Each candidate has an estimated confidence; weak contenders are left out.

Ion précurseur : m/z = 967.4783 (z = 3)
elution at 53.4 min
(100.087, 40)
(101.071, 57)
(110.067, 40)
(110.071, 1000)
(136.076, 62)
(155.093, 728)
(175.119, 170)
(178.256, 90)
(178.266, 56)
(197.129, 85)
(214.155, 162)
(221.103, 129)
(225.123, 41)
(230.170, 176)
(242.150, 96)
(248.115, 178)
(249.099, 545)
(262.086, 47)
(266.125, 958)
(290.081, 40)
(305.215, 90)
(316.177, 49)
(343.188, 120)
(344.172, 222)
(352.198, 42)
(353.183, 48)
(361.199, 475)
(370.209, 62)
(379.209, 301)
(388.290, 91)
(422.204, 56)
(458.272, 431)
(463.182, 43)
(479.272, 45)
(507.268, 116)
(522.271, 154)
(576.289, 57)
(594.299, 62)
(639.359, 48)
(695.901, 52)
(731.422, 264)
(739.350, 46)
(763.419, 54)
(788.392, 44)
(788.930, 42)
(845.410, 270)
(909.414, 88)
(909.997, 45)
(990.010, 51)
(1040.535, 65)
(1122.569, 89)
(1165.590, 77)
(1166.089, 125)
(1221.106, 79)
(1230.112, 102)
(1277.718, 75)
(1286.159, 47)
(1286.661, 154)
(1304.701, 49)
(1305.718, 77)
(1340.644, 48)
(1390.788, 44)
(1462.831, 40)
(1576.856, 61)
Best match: HQIQSYTC(+57.02)EIDALK(+304.21)GTNDSLM(+15.99)R 90%
Modifications: carbamidomethylation on C8, a TMTpro tag on K14 and oxidation on M21 | Elemental formula: C115[13C]7H199N33[15N]2O42S2 | Precursor error: +0.1 ppm | Explained intensity: 65% | Bond coverage: 8 of 21 | Source protein: Desmin (Des, P31001) | Protein positions: 325-346 | Organism: Mus musculus
Annotated peaks: 101.07 imm. Q, 110.07 imm. H, 136.08 imm. Y, 175.12 y1, 214.16 int. QI-CO, 242.15 int. QI, 248.12 b2-H2O, 249.10 b2-NH3, 262.09 int. TC(+57.02), 266.13 b2, 290.08 int. C(+57.02)E, 305.22 tag ion, 361.20 b3-H2O, 370.21 int. QIQ, 379.21 b3, 458.27 y4-CH4SO, 479.27 a4, 507.27 b4, 522.27 y4, 576.29 b5-H2O, 594.30 b5, 731.42 y11-CH4SO²⁺, 739.35 b6-H2O, 763.42 y11²⁺, 788.39 y7-CH4SO, 845.41 y8-CH4SO, 909.41 y8, 1277.72 y9-CH4SO, 1576.86 y12-CH4SO

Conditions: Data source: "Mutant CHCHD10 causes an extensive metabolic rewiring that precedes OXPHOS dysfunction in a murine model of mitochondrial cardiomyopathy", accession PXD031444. This sample is of Mus musculus origin. The sample: material: heart. Proteins were proteolysed with trypsin. The spectra come from Orbitrap Fusion Lumos, and fragmentation was by HCD.